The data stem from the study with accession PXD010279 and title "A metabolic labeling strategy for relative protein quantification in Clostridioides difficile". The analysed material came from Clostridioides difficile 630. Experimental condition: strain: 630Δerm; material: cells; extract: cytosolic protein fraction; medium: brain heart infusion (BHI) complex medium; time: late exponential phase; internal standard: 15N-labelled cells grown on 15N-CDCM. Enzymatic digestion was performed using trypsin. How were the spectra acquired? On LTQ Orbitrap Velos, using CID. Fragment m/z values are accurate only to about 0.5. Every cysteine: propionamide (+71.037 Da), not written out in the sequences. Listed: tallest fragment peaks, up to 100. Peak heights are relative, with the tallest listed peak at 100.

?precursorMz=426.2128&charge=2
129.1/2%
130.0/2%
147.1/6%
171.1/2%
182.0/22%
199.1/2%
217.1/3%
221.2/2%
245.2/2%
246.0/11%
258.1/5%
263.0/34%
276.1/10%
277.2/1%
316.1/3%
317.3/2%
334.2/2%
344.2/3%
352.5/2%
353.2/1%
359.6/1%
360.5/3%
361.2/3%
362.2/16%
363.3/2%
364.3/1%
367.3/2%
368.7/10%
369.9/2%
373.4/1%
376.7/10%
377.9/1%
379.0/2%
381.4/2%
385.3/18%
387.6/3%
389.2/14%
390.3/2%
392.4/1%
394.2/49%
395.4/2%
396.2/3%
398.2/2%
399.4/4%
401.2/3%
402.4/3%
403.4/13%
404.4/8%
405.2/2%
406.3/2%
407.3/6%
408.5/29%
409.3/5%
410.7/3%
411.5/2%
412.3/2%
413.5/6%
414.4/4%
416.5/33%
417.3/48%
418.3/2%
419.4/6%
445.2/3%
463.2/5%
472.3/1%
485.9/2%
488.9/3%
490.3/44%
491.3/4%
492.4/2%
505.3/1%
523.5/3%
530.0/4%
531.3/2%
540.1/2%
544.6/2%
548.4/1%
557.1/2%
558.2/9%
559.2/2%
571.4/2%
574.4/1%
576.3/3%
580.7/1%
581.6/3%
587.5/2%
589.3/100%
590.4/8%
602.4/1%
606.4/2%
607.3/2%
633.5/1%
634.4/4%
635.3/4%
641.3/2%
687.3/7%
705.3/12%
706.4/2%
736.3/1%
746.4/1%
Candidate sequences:
1. DM[+15.9949]VTIEK, probability 0.99
Modified residues: oxidation on M2
Error: +0.5 ppm
Backbone bonds with an ion: 6 of 6
Protein's organism: Clostridioides difficile
Measured neutral mass: 850.411 Da
Residues the ladder does not order: none
Fragment annotation:
y_1 147.1
b_2-NH3 or y_4++ 246.0
b_2 263.0
y_2 276.1
b_3-H2O 344.2
b_3 362.2
b_3 isotope 363.3
y_6++ 368.7
y_3 389.2
y_3 isotope 390.3
prec-H2O++ 417.3
b_4-H2O 445.2
b_4 463.2
y_4 490.3
y_4 isotope 491.3
b_5-H2O 558.2
b_5-H2O isotope 559.2
y_5-H2O 571.4
b_5 576.3
y_5 589.3
y_5 isotope 590.4
b_6-H2O 687.3
b_6 705.3
b_6 isotope 706.4